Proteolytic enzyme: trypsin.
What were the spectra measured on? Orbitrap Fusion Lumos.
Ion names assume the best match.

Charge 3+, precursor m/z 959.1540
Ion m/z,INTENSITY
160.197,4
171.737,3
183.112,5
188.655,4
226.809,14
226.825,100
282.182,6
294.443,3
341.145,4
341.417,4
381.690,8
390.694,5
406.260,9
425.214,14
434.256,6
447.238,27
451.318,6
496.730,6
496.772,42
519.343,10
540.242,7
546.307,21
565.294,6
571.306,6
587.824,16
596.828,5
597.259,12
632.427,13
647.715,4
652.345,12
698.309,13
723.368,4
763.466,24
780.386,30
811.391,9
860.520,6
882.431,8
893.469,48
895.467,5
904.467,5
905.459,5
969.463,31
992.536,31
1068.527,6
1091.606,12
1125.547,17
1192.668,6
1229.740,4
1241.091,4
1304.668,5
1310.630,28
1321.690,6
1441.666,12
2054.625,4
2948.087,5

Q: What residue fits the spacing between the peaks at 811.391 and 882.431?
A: Spacing 71.040 -> alanine (A), residue mass 71.037.

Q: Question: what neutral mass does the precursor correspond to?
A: A neutral mass of 2874.440 Da follows from (m/z − 1.00728) × 3.

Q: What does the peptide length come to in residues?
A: Number of residues: 25.

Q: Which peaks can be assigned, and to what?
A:
y6-NH3^2	341.145
a1	406.260
y3	425.214
b1	434.256
y4	540.242
b2	565.294
y5	597.259
y6	698.309
b4	723.368
b5	780.386
y7	811.391
y8	882.431
b6	893.469
y9	969.463
b7	992.536
y10	1068.527
b8	1091.606
y11	1125.547
y13	1310.630
b10	1321.690
y14	1441.666

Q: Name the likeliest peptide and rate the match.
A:
  [TMTpro]-EMGTGLVVTELMGQGVSAITGDYSR (prob. 0.99)

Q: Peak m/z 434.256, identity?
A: m/z 434.256 represents b1, namely the first residue (E), charge 1+.

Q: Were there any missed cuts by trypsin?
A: No, none.